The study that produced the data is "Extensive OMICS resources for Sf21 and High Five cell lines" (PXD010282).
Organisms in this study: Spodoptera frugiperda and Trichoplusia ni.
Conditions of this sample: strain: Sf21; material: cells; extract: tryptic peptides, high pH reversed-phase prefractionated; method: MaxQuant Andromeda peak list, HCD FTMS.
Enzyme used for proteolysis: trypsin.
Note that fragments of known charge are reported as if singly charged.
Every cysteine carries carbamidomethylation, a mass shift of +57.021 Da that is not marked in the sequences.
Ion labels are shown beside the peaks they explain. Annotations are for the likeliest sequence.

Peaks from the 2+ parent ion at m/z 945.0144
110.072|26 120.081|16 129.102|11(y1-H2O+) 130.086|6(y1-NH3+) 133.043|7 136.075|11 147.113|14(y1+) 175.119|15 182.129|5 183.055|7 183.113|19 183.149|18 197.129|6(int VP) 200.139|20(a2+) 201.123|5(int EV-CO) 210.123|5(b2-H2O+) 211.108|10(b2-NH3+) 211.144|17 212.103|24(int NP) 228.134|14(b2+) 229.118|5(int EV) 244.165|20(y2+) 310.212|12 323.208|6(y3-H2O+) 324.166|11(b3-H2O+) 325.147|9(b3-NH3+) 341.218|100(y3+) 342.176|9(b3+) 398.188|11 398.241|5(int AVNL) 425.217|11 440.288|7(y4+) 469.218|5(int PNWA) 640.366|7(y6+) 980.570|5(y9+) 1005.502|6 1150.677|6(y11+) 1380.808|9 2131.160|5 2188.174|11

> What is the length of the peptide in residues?
The peptide has 17 residues.

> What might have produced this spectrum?
QVNPNWAVNLIAEVPPK - 99%

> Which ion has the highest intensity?
m/z 341.218, ion y3+, the last 3 residues (PPK), charge 1+.